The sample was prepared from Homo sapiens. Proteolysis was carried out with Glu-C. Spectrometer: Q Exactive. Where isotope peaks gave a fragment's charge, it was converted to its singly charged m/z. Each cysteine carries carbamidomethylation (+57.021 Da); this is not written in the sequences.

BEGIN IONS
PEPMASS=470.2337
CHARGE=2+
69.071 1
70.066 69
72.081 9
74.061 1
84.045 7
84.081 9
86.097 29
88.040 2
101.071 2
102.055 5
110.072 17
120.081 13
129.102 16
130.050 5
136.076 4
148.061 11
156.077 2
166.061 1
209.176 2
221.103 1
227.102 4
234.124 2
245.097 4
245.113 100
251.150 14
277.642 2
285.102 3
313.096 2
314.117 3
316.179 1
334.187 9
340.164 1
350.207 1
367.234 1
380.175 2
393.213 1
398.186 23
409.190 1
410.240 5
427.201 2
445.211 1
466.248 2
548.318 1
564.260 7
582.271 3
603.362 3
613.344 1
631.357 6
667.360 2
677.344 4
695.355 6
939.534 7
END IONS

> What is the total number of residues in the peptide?
8 residues long.

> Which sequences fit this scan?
{"LHM[Oxidation]PSLPE": "99%"}

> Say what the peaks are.
y1+ at 148.061; y2+ at 245.113; b2+ at 251.150; b3+ at 398.186; b5+ at 582.271; b6+ at 695.355; y1-H2O+ at 130.050; y2-H2O+ at 227.102; b3-CH4SO+ at 334.187; b3-H2O+ at 380.175; b5-H2O+ at 564.260; b6-CH4SO+ at 631.357; b6-H2O+ at 677.344; a6+ at 667.360; int M[Oxidation]P at 245.097; int HM[Oxidation] at 285.102; int M[Oxidation]PSL at 445.211; immonium P at 70.066; immonium E-H2O at 84.045; immonium L/I at 86.097; immonium E at 102.055; immonium H at 110.072